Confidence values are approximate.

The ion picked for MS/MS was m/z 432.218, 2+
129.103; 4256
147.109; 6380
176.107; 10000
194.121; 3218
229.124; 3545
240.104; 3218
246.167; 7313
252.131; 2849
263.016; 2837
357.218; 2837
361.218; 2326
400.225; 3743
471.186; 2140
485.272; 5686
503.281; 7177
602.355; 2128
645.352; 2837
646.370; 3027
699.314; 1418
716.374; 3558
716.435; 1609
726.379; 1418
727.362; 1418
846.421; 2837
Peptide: M[Oxidation]NVEQVK
Assignment confidence: 99%
Close rivals: n/a
Share of listed intensity explained: 42%
Order not fixed by the main ion series: E4-V6
Marked peaks: y1-H2O at 129.10 | y1 at 147.11 | y3-NH3 at 357.22 | precursor-CH4SO^2 at 400.23 | y4-H2O at 485.27 | y4 at 503.28 | y5 at 602.36 | b6-H2O at 699.31 | y6 at 716.37

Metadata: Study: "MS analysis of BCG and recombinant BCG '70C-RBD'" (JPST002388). Sauton medium cultures; culture filtrate and cell lysate separated by SDS-PAGE; 40 and 60 kDa bands excised, reduced, alkylated, in-gel trypsin digestion; nanoLC on TripleTOF 5600+ in data-dependent mode. Sample conditions: organism: Mycobacterium bovis BCG; medium: Sauton medium; extract: SDS-PAGE gel band, in-gel trypsin digest. The digest was prepared with trypsin. Instrument for these spectra: TripleTOF 5600.